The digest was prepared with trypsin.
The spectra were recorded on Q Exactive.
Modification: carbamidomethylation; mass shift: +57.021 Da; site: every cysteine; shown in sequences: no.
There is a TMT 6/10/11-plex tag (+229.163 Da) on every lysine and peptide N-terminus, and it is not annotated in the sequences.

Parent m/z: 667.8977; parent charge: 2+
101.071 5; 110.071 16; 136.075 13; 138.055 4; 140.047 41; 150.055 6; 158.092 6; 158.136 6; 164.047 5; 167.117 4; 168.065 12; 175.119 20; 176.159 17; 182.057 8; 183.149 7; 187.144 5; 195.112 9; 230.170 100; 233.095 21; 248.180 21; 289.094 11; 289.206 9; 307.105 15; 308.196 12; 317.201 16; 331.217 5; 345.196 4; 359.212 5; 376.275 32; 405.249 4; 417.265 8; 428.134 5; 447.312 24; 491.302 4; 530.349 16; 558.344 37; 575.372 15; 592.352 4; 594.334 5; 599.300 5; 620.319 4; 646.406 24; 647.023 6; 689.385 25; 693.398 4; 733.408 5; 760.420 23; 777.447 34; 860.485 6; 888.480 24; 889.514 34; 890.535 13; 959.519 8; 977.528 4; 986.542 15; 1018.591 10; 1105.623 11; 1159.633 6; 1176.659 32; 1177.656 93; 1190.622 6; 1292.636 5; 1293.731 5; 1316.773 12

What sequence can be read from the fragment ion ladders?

Precursor record: m/z 667.8977 | charge 2+ | neutral mass 1333.781 Da.

y series | from C-terminus | start H2O + H+ (19.018):
y1 376.275: +357.257 = K(+229.16)
y2 447.312: +71.037 = A
y3 575.372: +128.060 = Q
y4 646.406: +71.034 = A
y5 777.447: +131.041 = M
y6 890.535: +113.088 = L/I
y7 1018.591: +128.056 = Q
From the last y ion to the intact peptide (MH+): 316.20 = S with the terminal +229.16

The b-ion series, read from the N-terminus, with a start of 1.007 (one proton):
b1 317.201: +316.194 = S with the terminal +229.16
b3 558.344: +241.143 = possibly L/I + Q
b4 689.385: +131.041 = M
b5 760.420: +71.035 = A
b6 888.480: +128.060 = Q
b7 959.519: +71.039 = A
Last b ion to MH+ minus water: 357.26 = K(+229.16)

Assigned peptide SQIMAQAK, theoretical mass 1333.779 Da. The mass differences alone cannot distinguish L from I.

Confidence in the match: near certain
Peak labels:
imm. Q: 101.071
tag ion: 230.170
a1: 289.206
b1: 317.201
y1: 376.275
a2: 417.265
y2: 447.312
a3: 530.349
b3: 558.344
y3: 575.372
y4: 646.406
b4: 689.385
b5: 760.420
y5: 777.447
a6: 860.485
b6: 888.480
y6: 890.535
b7: 959.519
y7: 1018.591